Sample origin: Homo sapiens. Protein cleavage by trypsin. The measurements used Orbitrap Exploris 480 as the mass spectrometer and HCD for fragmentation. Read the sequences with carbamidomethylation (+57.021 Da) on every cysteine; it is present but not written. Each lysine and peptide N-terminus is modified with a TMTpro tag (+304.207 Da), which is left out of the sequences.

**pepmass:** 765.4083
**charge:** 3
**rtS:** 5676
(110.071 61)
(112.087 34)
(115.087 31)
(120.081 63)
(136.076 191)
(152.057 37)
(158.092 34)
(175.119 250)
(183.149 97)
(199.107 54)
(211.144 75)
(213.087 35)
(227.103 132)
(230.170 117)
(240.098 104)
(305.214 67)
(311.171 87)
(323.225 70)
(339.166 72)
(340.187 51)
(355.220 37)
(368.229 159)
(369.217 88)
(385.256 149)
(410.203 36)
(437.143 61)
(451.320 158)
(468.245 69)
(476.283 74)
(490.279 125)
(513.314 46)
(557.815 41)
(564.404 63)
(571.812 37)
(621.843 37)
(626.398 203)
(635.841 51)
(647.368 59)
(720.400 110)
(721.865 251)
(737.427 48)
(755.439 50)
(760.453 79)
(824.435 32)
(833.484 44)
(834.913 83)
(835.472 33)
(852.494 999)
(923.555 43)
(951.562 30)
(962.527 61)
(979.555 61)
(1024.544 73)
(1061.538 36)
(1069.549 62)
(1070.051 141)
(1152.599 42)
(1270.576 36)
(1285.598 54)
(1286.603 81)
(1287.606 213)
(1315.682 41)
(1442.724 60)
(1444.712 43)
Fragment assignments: 112.087 is imm. R-NH3 | 120.081 is imm. F | 136.076 is imm. Y | 158.092 is y1-NH3 | 175.119 is y1 | 183.149 is PI-CO internal | 199.107 is PE-CO internal | 211.144 is PI internal | 213.087 is DP internal | 227.103 is PE internal | 305.214 is whole tag | 340.187 is PEL internal | 368.229 is y3-NH3 | 369.217 is b3++ | 385.256 is y3 | 468.245 is PELQ internal | 490.279 is b5++ | 513.314 is y4 | 571.812 is b6++ | 626.398 is y5 | 635.841 is b7++ | 720.400 is b3-NH3 | 721.865 is b9++ | 737.427 is b3 | 755.439 is y6 | 833.484 is b4-NH3 | 834.913 is b11++ | 835.472 is y7-NH3 | 852.494 is y7 | 951.562 is a5 | 962.527 is b5-NH3 | 979.555 is b5 | 1024.544 is y9 | 1152.599 is y10 | 1442.724 is b9 | 1444.712 is y12
Assignment: RFEIEYQGDPELQPIR (very high, 99%)
Mods: only the fixed ones
Elemental formula: C97[13C]7H161N25[15N]2O31
Bond coverage: 11 of 15
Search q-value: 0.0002
Residues whose order the peaks leave open: R1-E3, G8-D9, P14-I15